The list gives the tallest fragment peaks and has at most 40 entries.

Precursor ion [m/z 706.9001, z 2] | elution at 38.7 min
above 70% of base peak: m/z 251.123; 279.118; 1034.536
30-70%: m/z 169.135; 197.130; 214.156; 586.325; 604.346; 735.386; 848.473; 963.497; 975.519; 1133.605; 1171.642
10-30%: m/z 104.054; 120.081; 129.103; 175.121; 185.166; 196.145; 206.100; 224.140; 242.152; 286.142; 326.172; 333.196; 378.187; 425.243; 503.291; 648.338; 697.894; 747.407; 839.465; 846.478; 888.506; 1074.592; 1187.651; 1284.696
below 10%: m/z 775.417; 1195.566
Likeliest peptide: QLPVEVVSLDWK
Posterior probability: 0.99
Mods: none; Chemical formula: C66H105N15O19; Mass error: +10.3 ppm; Intensity explained: 32%; Bonds covered: 7 of 11; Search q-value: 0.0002; Observed mass: 1411.786 Da
Assigned peaks: 129.103 is y1-H2O | 214.156 is a2 | 224.140 is b2-H2O | 242.152 is b2 | 326.172 is int(PVE) | 333.196 is y2 | 425.243 is int(PVEV) | 586.325 is y10²⁺ | 648.338 is y5 | 697.894 is parent-H2O²⁺ | 747.407 is y6 | 846.478 is y7 | 975.519 is y8 | 1074.592 is y9 | 1171.642 is y10
Likely interfering peptide: MFVADLMTSQLR, charge 2, m/z 706.36; its peaks: 175.121 is y1 | 279.118 is b2 | 378.187 is b3 | 604.346 is y5 | 735.386 is y6 | 848.473 is y7 | 963.497 is y8 | 1034.536 is y9 | 1133.605 is y10

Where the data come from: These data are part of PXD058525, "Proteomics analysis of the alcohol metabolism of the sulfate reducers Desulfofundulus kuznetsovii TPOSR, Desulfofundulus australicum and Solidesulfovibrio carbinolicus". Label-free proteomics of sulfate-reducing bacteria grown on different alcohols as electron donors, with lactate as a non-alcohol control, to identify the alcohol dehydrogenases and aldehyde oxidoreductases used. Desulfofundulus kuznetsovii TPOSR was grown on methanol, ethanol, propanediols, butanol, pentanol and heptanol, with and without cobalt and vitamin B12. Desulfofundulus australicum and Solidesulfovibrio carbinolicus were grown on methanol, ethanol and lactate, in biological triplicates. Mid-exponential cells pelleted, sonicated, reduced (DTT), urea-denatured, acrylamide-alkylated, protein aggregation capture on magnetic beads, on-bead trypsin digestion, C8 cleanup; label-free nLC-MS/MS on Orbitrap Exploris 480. Recorded for this sample: material: cells; genotype: wild type; treatment: electron donor: methanol; dose: 20 mM; medium: sulfate basal medium with cobalt and vitamin B12; time: mid-exponential phase. The proteins had been digested by trypsin. The fragmentation method was HCD, and the measurements were made on Orbitrap Exploris 480.